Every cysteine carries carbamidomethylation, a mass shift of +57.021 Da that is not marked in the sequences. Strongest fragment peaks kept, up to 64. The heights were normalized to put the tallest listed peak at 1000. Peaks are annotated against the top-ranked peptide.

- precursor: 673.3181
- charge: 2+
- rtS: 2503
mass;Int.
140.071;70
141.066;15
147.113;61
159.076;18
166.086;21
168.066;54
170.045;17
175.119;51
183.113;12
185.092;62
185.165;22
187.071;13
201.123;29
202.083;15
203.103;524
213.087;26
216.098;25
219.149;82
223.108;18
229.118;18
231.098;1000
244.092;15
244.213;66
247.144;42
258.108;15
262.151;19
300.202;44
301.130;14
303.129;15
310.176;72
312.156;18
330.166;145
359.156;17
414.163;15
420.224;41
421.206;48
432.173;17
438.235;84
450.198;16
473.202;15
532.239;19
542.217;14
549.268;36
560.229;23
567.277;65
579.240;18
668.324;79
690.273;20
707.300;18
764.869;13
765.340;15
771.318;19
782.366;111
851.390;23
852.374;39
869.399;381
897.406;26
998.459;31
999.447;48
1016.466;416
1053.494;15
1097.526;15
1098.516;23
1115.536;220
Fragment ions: 147.113 y_1 | 310.176 y_2 | 438.235 y_3 | 567.277 y_4 | 668.324 y_5 | 782.366 y_6 | 869.399 y_7 | 1016.466 y_8 | 1115.536 y_9 | 231.098 b_2 | 330.166 b_3 | 420.224 y_3-H2O | 421.206 y_3-NH3 | 549.268 y_4-H2O | 765.340 y_6-NH3 | 851.390 y_7-H2O | 852.374 y_7-NH3 | 998.459 y_8-H2O | 999.447 y_8-NH3 | 1097.526 y_9-H2O | 1098.516 y_9-NH3 | 213.087 b_2-H2O | 312.156 b_3-H2O | 203.103 a_2 | 201.123 int EV-CO | 202.083 int SN | 216.098 int NT | 219.149 int VF-CO | 229.118 int EV | 247.144 int VF | 258.108 int EQ | 303.129 int SNT | 359.156 int TEQ | 432.173 int SNTE | 450.198 int FSNT | 473.202 int NTEQ
Sequence: TEVFSNTEQYK
Est. probability: 99%
Modified residues: none; Monoisotopic mass: 1344.6198 Da; Precursor error: +1.4 ppm; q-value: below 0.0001; Observed mass: 1344.622 Da; Order taken from the database: T1-E2

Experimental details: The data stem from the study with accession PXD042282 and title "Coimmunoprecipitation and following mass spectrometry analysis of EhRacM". Species of origin: Entamoeba histolytica HM-1:IMSS. Conditions of this sample: strain: HM-1:IMSS; material: trophozoites; genotype: HA-EhRacM overexpression; treatment: DSP crosslinking; medium: BIS medium; extract: anti-HA co-immunoprecipitation eluate. Protein cleavage by trypsin. Recorded on Orbitrap Fusion Lumos.